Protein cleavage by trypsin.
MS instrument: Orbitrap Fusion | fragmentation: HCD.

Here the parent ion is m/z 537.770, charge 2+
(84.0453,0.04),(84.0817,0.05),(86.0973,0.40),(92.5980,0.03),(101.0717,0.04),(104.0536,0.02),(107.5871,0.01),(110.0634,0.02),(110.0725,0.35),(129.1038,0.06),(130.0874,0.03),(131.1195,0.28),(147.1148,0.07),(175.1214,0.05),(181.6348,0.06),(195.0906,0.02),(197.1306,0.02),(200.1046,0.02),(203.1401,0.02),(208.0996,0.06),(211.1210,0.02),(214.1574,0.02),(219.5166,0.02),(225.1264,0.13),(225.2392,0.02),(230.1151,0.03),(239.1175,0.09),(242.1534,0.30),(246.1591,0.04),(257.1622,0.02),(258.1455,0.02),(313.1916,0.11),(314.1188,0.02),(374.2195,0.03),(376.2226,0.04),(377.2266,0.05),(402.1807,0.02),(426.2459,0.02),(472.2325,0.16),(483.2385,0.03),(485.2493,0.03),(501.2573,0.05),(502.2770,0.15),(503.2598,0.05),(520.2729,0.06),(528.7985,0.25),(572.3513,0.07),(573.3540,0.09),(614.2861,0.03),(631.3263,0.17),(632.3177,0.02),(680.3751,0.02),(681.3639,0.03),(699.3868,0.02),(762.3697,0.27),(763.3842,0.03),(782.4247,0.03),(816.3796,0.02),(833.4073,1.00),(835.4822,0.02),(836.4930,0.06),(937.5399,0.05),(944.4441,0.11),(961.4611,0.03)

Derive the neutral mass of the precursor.
It is 1073.525 Da, since (m/z − 1.00728) × 2 gives that value.

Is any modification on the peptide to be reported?
No modifications to list.

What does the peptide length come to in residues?
The peptide has 9 residues.

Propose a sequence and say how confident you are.
LQAMEQQAR [0.99]

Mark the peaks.
833.4073 y7
86.0973 imm(L/I)
242.1534 b2
762.3697 y6
631.3263 y5
472.2325 y8-H2O++
502.2770 y4
225.1264 b2-NH3
944.4441 y8-NH3
313.1916 b3
175.1214 y1
84.0453 imm(E-H2O)
246.1591 y2
101.0717 imm(Q)
961.4611 y8
374.2195 y3
485.2493 y4-NH3
214.1574 a2
816.3796 y7-NH3
104.0536 imm(M)
200.1046 internal QA

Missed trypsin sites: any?
Missed cleavages: none.

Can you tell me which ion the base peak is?
At m/z 833.4073: y7, corresponding to the last 7 residues (AMEQQAR), charge 1+.